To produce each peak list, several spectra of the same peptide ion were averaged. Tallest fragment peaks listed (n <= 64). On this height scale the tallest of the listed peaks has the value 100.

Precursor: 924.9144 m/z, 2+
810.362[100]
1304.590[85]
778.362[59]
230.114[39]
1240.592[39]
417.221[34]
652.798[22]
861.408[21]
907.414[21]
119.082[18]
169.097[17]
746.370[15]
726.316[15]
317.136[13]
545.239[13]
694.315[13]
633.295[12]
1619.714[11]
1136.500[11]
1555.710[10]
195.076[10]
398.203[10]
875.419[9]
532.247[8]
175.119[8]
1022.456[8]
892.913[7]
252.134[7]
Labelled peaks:
169.097 int. PA
175.119 y1+
230.114 b2+
398.203 b4+
417.221 y4+
532.247 y5+
545.239 b5+
633.295 y6+
652.798 y12++
694.315 y13-CH4SO++
726.316 y13++
778.362 y15-CH4SO++
810.362 y15++
875.419 y8+
892.913 p-CH4SO++
1022.456 y9+
1136.500 y10+
1240.592 y12-CH4SO+
1304.590 y12+
1555.710 y15-CH4SO+
1619.714 y15+
Rank 1: TQPAM[Oxidation]PANM[Oxidation]ELTDGGQR
Conf.: almost certain
Alternatives: none in contention
Mods: oxidation on M5 and oxidation on M9
Chemical formula: C73H121N23O29S2
Monoisotopic mass: 1847.8142 Da
Bonds covered: 10 of 16
Species: Escherichia coli
Residues whose order the peaks leave open: T1-Q2, P3-A4, P6-A7, E10-L11, G14-Q16

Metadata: Organism(s): Escherichia coli. Ions fragmented via HCD.